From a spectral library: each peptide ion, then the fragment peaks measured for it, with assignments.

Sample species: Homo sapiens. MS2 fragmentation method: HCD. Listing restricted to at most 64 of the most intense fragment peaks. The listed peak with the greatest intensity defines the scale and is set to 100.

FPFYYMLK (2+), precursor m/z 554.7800
120.081 100 F immonium
129.066 5
129.103 29 y1-H2O
130.087 14 y1-NH3
133.087 8
136.076 26 Y immonium
147.113 42 y1
153.763 4
156.085 8
197.709 5
207.150 5
213.993 9
217.134 66 a2
218.151 15
224.640 6
232.003 7
232.062 29
245.129 44 b2
250.985 5
255.021 7
256.004 10
260.197 7 y2
270.127 66
272.124 8
284.010 44
284.952 7
298.023 12
299.110 12
313.024 30
315.041 9
348.119 8
355.069 26
391.238 11 y3
423.060 8
426.173 10
454.972 29
455.969 10
465.958 25
474.207 11
478.982 8
480.969 8
481.245 87 y7++
496.992 27
507.975 9
509.993 9
522.978 12
559.345 13
660.391 65
717.356 67
743.741 9
791.441 31
793.427 14
864.434 80 y6
961.482 28 y7
Confidence in the match: very strong, 99%

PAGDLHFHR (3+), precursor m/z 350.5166
110.073 79 H immonium
112.089 4 R-NH3 immonium
116.073 5
120.083 5 F immonium
127.052 6
136.041 13
141.104 4 a2
143.083 9
145.063 2 internal GD-CO
154.052 38
158.094 9 y1-NH3
166.063 10
171.079 4
173.058 4 internal GD
175.121 71 y1
200.040 11
201.126 8
218.051 12
223.159 5 internal LH-CO
233.136 4
234.126 6
235.078 100
237.074 7
244.096 9 internal AGD
251.154 14 internal LH
252.149 7
257.143 11 internal HF-CO
277.161 9
284.013 5
284.164 9
285.138 21 internal HF
289.125 2
294.173 4 y2-H2O
295.155 10 y2-NH3
298.660 20 y4++
312.182 41 y2
320.169 4
330.152 6
332.132 5
341.148 3 b4
346.182 8
348.163 61
355.202 7 y5++
364.191 17
366.184 3 internal DLH
377.198 5
386.180 13
395.209 13
399.222 4
404.189 6
423.204 15 internal GDLH
428.190 7
441.232 10 y7++
442.228 11 y3-NH3
445.218 16
459.253 98 y3
466.247 3
476.747 4 y8++
542.281 5
570.274 5
579.289 4 y4-NH3
596.314 48 y4
679.340 3
709.403 8 y5
Confidence in the match: very strong, 99%

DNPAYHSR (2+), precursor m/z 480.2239
110.072 7 H immonium
120.082 8
129.103 6
130.087 5
132.978 3
134.994 3
136.076 5 Y immonium
141.103 20 internal PA-CO
143.046 4
147.113 4
150.989 24
167.046 3
169.098 23 internal PA
170.057 3
175.120 13 y1
177.004 4
185.057 25
195.041 14
200.110 3
202.083 5 a2
212.068 13 b2-H2O
213.052 11 b2-NH3
225.099 3 internal HS
230.078 23 b2
230.129 5
249.088 7
258.125 3
262.152 16 y2
273.136 3 internal YH-CO
281.642 5 y4++
294.110 5
301.130 9 internal YH
310.105 7 b3-NH3
317.162 5 y5++
327.133 5 b3
332.162 4 internal PAY
356.681 5 y6-H2O++
365.687 61 y6++
381.142 6 b4-NH3
381.201 3 y3-H2O
382.186 5 y3-NH3
398.169 3 b4
399.212 38 y3
405.681 4
428.192 3
441.223 3
461.813 4
465.956 3
469.221 3 internal PAYH
536.776 6
538.245 3
544.264 3 y4-H2O
545.251 4 y4-NH3
556.256 3 internal PAYHS
562.276 100 y4
616.290 3 y5-NH3
633.313 66 y5
643.297 12
702.340 3
712.355 4 y6-H2O
713.346 5 y6-NH3
730.366 82 y6
815.426 4
855.377 9
Confidence in the match: very strong, 99%

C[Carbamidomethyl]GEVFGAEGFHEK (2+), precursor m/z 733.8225
101.072 3
102.055 7 E immonium
110.072 20 H immonium
120.081 11 F immonium
127.050 5
129.103 9 y1-H2O
130.086 2 y1-NH3
133.043 11 a1
136.076 12
137.104 4
137.117 8
143.119 4
147.113 8 y1
155.127 6
159.092 5
175.120 4
185.128 4
187.071 5 internal GE
187.144 4
190.065 2 a2
201.033 5
201.124 8 internal EV-CO
215.139 2
218.060 32 b2
229.118 6 internal EV
244.130 2
258.145 5 y2-H2O
267.108 9 internal HE
276.157 4 y2
285.157 2
286.139 6 internal GEV
319.107 6 a3
329.091 5 b3-H2O
330.076 6
347.102 100 b3
413.215 13 y3
418.175 9 a4
428.161 5 b4-H2O
429.146 2
446.171 15 b4
449.151 4
494.171 4
548.221 2
560.284 5 y4
613.804 2
617.307 14 y5
692.841 5
701.333 4
704.351 2
724.826 6
725.320 7
728.306 8
746.345 14 y6
747.333 2
758.878 5
763.382 2
817.384 9 y7
856.397 4 y8-H2O
874.408 45 y8
952.470 2
1003.457 4 y9-H2O
1021.475 53 y9
1079.530 4
1120.538 16 y10
Confidence in the match: very strong, 99%

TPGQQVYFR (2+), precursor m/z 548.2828
101.071 14 Q immonium
102.055 14
104.071 10
110.072 29
120.081 40 F immonium
129.103 25
130.086 14
136.076 51 Y immonium
145.061 11
147.113 22
155.082 15 internal PG
158.093 11 y1-NH3
161.092 14
171.113 41 a2
171.149 9
173.129 10
175.119 56 y1
186.087 8 internal GQ
189.087 15
199.108 19 b2
201.124 12
217.082 10
238.119 10 b3-H2O
244.093 8
249.160 14
257.161 11
261.160 9
271.177 11
273.156 8
276.156 10
283.140 20 internal PGQ
285.155 9
306.120 16
306.160 16
322.188 15 y2
402.235 18
425.194 9
468.230 9
485.251 33 y3
489.245 18 y8-NH3++
497.759 95 y8++
532.221 8
536.318 9
538.793 13
539.235 14
539.284 11
584.319 32 y4
586.331 38
633.362 13
651.345 11
660.406 18
712.378 49 y5
714.389 20
752.399 9
777.433 8
809.416 24
813.461 12
818.393 9
840.437 24 y6
880.436 9 y7-NH3
896.449 9
897.458 100 y7
953.469 11
994.511 12 y8
Confidence in the match: very strong, 99%